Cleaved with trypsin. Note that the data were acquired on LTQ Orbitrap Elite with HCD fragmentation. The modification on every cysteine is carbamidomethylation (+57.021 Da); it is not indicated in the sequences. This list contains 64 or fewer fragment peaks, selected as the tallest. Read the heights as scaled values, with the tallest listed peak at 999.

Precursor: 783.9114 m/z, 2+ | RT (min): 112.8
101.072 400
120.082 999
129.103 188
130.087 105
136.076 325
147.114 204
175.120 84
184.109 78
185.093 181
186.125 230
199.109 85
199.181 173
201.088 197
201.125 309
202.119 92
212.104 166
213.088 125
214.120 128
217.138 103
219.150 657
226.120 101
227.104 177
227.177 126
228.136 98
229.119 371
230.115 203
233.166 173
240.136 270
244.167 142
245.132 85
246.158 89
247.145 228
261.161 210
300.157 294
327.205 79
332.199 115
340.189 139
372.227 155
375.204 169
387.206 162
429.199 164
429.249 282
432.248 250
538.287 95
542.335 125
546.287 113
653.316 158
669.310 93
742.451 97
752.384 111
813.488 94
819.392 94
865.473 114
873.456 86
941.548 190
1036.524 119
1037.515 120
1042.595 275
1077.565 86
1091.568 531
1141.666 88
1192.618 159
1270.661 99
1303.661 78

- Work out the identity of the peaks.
  immonium Q 101.072 | immonium F 120.082 | y(1)-H2O 129.103 | y(1)-NH3 130.087 | immonium Y 136.076 | y(1) 147.114 | a(2) 219.150 | b(2) 247.145 | internal PEL 340.189 | b(3) 375.204 | y(4) 538.287 | y(9)^2 546.287 | y(5) 653.316 | internal PELVDD 669.310 | y(6) 752.384 | y(7) 865.473 | y(9) 1091.568 | y(10) 1192.618 | y(11)-NH3 1303.661

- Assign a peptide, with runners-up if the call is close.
  FVQTPELVDDYLK
Estimated probability: 99%

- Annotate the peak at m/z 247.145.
  m/z 247.145 is labelled b(2), which refers to the first 2 residues (FV), charge 1+.

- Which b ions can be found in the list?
  b2 and b3.